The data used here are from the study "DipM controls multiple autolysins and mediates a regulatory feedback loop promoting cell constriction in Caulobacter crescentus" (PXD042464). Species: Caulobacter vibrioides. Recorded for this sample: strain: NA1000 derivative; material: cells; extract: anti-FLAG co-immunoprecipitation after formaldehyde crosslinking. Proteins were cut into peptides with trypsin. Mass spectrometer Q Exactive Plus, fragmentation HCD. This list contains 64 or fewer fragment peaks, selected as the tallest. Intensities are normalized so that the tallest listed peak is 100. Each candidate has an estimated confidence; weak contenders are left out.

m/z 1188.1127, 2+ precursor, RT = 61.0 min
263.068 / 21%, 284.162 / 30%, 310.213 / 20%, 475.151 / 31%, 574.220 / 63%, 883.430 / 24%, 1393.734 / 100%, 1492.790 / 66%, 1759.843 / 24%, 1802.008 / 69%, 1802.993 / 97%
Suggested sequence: M(+15.99)DPDVPLVVPEVNPEAVNSIPK
Est. probability: 60%
Peak labels:
263.068 / 21% [b2], 284.162 / 30% [?], 310.213 / 20% [VPL internal], 475.151 / 31% [b4], 574.220 / 63% [b5], 883.430 / 24% [b8], 1393.734 / 100% [y13], 1492.790 / 66% [y14], 1759.843 / 24% [?], 1802.008 / 69% [y17], 1802.993 / 97% [?]